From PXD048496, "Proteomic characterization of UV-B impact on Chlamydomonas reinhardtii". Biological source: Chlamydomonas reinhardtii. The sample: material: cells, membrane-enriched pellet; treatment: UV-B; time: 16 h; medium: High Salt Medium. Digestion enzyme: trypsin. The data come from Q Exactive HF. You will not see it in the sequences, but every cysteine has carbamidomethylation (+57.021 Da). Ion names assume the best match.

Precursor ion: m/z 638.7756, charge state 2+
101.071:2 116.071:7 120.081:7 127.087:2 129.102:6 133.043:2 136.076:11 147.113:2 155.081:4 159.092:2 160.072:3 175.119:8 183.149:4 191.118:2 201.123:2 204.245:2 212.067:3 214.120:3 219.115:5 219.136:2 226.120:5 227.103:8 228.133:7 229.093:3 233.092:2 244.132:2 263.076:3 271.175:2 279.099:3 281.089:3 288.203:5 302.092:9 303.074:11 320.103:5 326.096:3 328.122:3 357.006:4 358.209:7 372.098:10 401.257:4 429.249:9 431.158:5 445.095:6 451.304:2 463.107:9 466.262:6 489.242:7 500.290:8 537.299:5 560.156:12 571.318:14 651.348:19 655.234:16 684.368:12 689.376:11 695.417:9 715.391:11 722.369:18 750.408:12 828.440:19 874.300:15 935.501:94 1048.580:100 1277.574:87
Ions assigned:
116.071,y1 +P
244.132,y2 +Q
303.074,b2 +(+27.99)-NC
463.107,b3 +C
560.156,b4 +P
226.120,y2-H2O
227.103,y2-NH3
445.095,b3-H2O
655.234,b5-H2O
101.071,imm Q
120.081,imm F
133.043,imm C(cam)
Proposed sequence: (+27.99)-NCCPLFAAAQP
Estimated confidence: 0.40
Not ruled out: something unlisted (confidence 0.60)